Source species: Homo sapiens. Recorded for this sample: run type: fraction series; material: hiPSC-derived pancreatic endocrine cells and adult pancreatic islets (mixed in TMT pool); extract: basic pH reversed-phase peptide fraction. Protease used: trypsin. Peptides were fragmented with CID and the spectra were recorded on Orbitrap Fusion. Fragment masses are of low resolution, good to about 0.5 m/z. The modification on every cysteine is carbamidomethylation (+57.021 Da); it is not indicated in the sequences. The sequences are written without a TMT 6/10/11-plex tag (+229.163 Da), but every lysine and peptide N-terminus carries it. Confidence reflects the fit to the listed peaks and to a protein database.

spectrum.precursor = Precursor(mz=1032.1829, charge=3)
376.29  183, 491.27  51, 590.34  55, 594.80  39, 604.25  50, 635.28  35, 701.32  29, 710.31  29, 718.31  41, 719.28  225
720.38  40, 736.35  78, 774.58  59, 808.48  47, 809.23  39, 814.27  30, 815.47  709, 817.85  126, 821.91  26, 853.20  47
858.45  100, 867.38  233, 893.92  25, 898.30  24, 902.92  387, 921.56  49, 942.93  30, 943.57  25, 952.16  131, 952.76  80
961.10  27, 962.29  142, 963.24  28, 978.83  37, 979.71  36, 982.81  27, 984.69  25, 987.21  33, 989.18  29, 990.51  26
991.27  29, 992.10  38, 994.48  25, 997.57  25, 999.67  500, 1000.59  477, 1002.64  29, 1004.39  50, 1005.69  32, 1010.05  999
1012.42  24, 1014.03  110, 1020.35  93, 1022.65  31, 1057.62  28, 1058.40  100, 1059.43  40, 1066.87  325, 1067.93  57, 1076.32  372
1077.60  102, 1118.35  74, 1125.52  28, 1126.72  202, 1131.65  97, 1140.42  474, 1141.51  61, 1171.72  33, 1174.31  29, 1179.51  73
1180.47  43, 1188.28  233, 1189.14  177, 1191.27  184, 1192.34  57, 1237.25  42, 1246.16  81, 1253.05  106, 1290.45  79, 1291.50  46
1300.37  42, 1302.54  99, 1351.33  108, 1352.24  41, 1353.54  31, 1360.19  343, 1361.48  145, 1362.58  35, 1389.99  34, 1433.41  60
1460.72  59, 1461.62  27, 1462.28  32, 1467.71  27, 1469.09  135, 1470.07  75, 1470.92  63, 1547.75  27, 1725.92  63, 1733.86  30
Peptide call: SSAEDRSPENTGSSVAVDNFPQVDK [firm, 99%]
Bonds covered: 14 of 24; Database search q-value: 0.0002; Organism: Homo sapiens; Order not fixed by the main ion series: S1-E4, R6-E9, N10-S13, N19-F20
Assigned peaks: b18(2+) (1010.05), y5 (815.47), b20(2+) (1140.42), b16(2+) (902.92), y7 (1076.32), b24(2+) (1360.19), y18(2+) or b19(2+) (1066.87), b15(2+) (867.38), b9 (1188.28), b5 (719.28), y8 (1191.27), y1 (376.29), y10 (1361.48), y6 or b7 (962.29), b17(2+) (952.16), b14(2+) or y13(2+) (817.85), b24-H2O(2+) or b24-NH3(2+) (1351.33), b22(2+) (1253.05), b15-H2O(2+) (858.45), b23(2+) or b10 (1302.54), y21(2+) (1246.16), y9 (1290.45), y11 (1460.72), y8 13C (1192.34), y3 (590.34), y2 (491.27), b4 (604.25), y9 13C (1291.50), y4 (718.31), b5 13C (720.38), y10 13C (1362.58), y11 13C (1461.62), y12 (1547.75)